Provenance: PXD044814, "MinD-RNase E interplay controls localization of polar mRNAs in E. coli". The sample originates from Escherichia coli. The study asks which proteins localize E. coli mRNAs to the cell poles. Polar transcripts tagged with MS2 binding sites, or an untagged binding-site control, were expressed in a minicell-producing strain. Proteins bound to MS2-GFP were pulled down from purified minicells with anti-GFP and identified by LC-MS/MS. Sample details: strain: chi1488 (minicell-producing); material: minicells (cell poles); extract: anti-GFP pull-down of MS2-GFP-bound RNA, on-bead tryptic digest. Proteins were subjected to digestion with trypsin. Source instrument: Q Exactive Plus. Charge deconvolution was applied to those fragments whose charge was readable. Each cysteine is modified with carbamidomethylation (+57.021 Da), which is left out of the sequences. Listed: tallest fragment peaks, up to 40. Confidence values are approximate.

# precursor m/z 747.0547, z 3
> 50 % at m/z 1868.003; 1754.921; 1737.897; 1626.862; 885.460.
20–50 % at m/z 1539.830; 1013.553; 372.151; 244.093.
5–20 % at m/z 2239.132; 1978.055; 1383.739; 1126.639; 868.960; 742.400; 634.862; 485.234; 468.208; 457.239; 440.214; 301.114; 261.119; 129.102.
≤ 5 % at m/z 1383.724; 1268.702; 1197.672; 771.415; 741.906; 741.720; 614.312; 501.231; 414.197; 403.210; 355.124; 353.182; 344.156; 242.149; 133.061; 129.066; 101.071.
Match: AGDQIQSGVDAAIKPGNTLPMR 0.99
Chemical formula: C94H159N29O32S
Matched intensity: 89%
Bond coverage: 14 of 21
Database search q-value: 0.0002
Protein match: Large ribosomal subunit protein uL2 (rplB, P60424)
Position in protein: 112-133
Residues whose order the peaks leave open: A1-G2, P15-L19, P20-R22
Fragment assignments: a2 (101.071); b2 (129.066); int(QI) (242.149); b3 (244.093); int(GDQ) (301.114); a4 (344.156); b4-NH3 (355.124); b4 (372.151); y3 (403.210); int(GDQI) (414.197); a5 (457.239); b5-NH3 (468.208); b5 (485.234); y12(2+) (634.862); y14(2+) (741.906); y17-H2O(2+) (868.960); y8 (885.460); y9 (1013.553); y10 (1126.639); y11 (1197.672); y12 (1268.702); y13 (1383.739); y15 (1539.830); y16 (1626.862); y17-NH3 (1737.897); y17 (1754.921); y18 (1868.003); y19-H2O (1978.055)